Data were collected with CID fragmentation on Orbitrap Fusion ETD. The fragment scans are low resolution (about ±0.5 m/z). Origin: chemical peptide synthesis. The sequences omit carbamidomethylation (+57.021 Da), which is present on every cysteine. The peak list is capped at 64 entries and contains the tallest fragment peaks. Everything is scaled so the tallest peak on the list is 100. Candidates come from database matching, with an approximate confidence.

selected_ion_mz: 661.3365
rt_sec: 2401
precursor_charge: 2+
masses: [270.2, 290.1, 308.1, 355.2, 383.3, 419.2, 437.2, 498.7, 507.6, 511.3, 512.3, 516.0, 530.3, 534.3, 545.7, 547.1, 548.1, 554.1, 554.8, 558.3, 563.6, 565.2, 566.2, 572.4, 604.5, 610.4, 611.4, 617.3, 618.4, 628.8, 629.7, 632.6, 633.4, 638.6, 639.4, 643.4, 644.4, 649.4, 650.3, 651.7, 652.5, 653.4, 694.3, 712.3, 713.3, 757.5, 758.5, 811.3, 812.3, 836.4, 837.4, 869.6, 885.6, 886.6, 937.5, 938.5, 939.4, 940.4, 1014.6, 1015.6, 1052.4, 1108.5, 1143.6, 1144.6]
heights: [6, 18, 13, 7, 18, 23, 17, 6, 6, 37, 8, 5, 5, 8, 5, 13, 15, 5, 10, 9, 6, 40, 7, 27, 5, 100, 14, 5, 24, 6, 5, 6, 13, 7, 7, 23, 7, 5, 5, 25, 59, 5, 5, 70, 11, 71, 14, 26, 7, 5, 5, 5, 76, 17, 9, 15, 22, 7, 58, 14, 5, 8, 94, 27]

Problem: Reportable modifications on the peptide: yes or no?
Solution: No, none.

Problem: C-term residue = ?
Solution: That is cysteine (C).

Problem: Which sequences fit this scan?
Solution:
#1 RLLQVFQEEC, probability 99%

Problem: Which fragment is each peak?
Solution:
- 308.1: y2+
- 437.2: y3+
- 565.2: y4+
- 712.3: y5+
- 811.3: y6+
- 939.4: y7+
- 1052.4: y8+
- 270.2: b2+
- 383.3: b3+
- 511.3: b4+
- 610.4: b5+
- 757.5: b6+
- 885.6: b7+
- 1014.6: b8+
- 1143.6: b9+
- 572.4: b9++
- 290.1: y2-H2O+
- 419.2: y3-H2O+
- 547.1: y4-H2O+
- 548.1: y4-NH3+
- 694.3: y5-H2O+
- 355.2: a3+
- 652.5: p-H2O++
- 512.3: b4+ isotope
- 566.2: y4+ isotope
- 611.4: b5+ isotope
- 713.3: y5+ isotope
- 758.5: b6+ isotope
- 812.3: y6+ isotope
- 886.6: b7+ isotope
- 940.4: y7+ isotope
- 1015.6: b8+ isotope
- 1144.6: b9+ isotope

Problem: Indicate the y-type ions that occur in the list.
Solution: y2, y3, y4, y5, y6, y7 and y8.